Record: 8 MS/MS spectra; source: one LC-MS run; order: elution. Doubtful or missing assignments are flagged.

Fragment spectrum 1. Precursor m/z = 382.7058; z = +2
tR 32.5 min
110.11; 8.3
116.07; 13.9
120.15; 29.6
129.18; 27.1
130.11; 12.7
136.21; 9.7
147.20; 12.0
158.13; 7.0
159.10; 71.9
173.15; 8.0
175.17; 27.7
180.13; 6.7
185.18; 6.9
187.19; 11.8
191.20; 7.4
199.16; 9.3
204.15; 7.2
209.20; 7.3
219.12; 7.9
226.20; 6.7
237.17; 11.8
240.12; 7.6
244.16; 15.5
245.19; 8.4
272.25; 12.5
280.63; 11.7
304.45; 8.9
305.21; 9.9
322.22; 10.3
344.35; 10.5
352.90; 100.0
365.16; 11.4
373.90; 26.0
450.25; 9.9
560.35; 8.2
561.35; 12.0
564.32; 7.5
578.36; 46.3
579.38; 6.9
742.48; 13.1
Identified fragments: nothing assigned
Candidate peptides: no confident match

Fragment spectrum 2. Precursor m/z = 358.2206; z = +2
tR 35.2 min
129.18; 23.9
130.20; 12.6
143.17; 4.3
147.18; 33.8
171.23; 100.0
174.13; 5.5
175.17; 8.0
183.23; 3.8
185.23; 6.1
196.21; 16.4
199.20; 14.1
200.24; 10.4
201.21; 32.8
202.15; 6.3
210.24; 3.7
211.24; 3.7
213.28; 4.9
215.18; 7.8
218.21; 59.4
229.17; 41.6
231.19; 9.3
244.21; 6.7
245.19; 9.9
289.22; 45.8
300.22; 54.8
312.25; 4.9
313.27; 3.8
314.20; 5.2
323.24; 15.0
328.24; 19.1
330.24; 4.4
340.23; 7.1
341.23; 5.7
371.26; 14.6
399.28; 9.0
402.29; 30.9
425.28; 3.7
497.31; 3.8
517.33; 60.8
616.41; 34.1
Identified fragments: y1+ +K 147.18; y2+ +A 218.21; y3+ +A 289.22; y4+ +L 402.29; y5+ +D 517.33; y6+ +V 616.41; b2+ +VV 199.20; b3+ +D 314.20; y1-H2O+ 129.18; a2+ 171.23; a4+ 399.28
Candidate peptides: {"VVDLAAK": 0.95}

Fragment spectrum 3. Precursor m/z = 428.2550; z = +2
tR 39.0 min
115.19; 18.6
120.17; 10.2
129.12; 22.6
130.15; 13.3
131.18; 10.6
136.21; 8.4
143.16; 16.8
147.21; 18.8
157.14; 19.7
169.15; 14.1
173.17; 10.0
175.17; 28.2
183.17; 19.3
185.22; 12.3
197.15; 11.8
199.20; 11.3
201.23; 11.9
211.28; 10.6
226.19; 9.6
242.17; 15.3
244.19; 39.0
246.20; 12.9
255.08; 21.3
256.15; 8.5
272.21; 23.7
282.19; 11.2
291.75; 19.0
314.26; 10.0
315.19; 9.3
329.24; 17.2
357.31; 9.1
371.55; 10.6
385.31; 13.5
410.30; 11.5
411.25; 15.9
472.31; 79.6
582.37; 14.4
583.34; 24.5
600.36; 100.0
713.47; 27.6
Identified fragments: y1+ +R 175.17; y2+ +P 272.21; y3+ +L 385.31; y4+ +S 472.31; y5+ +Q 600.36; y6+ +I 713.47; y6++ 357.31; b2+ +AA 143.16; b3+ +I 256.15; y1-H2O+ 157.14; y5-H2O+ 582.37; y5-NH3+ 583.34; a2+ 115.19
Candidate peptides: {"AAIQSLPR": 0.90, "AALQSIPR": 0.10}
The sequence fits with Ile and with Leu.

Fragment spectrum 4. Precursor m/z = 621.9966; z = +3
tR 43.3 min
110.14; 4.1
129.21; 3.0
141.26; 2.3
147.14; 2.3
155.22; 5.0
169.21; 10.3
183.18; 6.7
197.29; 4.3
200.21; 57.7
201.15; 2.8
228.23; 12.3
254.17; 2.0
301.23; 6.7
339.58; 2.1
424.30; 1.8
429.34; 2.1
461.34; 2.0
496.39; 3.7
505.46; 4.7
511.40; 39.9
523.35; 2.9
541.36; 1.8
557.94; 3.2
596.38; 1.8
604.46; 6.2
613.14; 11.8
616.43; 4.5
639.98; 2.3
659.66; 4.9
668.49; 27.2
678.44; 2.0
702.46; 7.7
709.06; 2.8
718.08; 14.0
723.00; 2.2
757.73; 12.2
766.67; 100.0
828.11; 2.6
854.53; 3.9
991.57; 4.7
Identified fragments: nothing assigned
Candidate peptides: no reliable match

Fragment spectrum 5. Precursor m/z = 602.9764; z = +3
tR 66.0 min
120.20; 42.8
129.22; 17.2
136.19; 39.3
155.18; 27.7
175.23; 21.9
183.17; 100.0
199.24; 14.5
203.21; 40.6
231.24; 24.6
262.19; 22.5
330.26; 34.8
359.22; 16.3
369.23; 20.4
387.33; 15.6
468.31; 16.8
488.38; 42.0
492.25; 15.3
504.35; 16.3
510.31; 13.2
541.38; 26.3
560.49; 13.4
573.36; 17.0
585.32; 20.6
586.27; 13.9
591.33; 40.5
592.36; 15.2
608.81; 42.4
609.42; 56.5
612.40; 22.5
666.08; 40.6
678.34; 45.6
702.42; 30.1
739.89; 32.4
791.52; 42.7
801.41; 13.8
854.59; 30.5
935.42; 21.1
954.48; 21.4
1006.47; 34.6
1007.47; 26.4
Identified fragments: nothing assigned
Candidate peptides: none found

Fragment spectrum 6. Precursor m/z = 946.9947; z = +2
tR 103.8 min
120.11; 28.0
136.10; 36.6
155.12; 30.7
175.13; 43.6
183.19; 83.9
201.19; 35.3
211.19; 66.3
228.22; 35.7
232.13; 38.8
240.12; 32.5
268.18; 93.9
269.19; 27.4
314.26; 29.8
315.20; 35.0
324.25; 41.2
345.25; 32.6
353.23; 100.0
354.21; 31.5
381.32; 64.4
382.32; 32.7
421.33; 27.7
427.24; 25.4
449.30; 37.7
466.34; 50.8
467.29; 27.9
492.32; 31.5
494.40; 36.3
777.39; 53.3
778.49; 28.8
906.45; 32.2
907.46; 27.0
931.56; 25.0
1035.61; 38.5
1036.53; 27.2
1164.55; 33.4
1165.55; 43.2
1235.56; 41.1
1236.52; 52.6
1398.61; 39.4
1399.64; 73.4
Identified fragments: nothing assigned
Candidate peptides: unidentified

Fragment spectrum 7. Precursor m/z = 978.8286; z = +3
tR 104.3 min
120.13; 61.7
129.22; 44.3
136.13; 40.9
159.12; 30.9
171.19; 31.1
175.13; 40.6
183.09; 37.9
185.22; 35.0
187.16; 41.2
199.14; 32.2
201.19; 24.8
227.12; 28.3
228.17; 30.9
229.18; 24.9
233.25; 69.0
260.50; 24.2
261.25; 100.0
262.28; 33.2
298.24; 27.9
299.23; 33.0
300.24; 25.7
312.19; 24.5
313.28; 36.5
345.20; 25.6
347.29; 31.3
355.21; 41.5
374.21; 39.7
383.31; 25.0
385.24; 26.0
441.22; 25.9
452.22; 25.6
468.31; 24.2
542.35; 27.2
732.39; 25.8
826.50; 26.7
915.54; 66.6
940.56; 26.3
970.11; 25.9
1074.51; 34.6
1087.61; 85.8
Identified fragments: nothing assigned
Candidate peptides: not identified

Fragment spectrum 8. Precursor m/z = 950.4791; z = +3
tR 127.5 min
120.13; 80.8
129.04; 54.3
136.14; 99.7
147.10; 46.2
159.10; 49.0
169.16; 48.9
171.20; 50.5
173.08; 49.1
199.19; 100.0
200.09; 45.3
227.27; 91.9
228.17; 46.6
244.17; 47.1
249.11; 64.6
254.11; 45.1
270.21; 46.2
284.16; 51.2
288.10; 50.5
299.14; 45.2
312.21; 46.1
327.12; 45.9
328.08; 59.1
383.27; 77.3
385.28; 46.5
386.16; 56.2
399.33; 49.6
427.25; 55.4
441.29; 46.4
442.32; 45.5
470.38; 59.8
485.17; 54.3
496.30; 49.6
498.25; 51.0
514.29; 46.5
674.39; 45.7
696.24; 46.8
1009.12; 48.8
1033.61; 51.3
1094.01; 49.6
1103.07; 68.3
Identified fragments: nothing assigned
Candidate peptides: no confident match

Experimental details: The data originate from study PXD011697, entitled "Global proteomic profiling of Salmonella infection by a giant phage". Source organism: Salmonella phage SPN3US. The digestion used trypsin. Tandem mass spectra were obtained on Orbitrap Fusion Lumos. Fragments were measured at unit resolution, so match them within 0.5 m/z.